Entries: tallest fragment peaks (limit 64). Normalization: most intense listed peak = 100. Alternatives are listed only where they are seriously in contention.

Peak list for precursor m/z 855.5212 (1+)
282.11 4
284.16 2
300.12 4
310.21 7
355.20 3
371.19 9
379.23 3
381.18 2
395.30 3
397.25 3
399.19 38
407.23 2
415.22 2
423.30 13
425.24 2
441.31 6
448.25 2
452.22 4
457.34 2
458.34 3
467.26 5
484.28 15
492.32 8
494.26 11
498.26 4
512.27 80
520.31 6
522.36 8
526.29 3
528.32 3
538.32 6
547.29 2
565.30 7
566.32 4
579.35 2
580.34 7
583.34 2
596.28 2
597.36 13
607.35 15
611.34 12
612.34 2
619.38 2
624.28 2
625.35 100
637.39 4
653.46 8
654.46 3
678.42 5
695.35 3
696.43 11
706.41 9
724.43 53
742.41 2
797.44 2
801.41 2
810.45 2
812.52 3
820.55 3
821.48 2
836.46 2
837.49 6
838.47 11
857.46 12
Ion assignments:
457.34 → y_4
653.46 → y_6
300.12 → b_3
399.19 → b_4
512.27 → b_5
625.35 → b_6
724.43 → b_7
381.18 → b_4-18
494.26 → b_5-18
607.35 → b_6-18
706.41 → b_7-18
371.19 → a_4
484.28 → a_5
597.36 → a_6
696.43 → a_7
284.16 → internal SPV
310.21 → internal PVL
397.25 → internal SPVL
423.30 → internal PVLL
522.36 → internal PVLLV
654.46 → y_6+i
Candidate: DSPVLLVI
Estimated confidence: 0.99
Modified residues: none
Molecular formula: C40H70N8O12
Intensity explained: 71%
Organism: Homo sapiens
Measured neutral mass: 854.514 Da
Residues whose order the peaks leave open: D1-S2

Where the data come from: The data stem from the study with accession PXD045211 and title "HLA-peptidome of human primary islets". Taxonomy: Homo sapiens. Conditions of this sample: material: pancreatic islets; clinical group: non-diabetic donor; treatment: none (untreated); extract: HLA class I-bound peptides (W6/32 immunoprecipitation). Protease treatment was omitted before the peptides were measured. Data acquired on timsTOF SCP.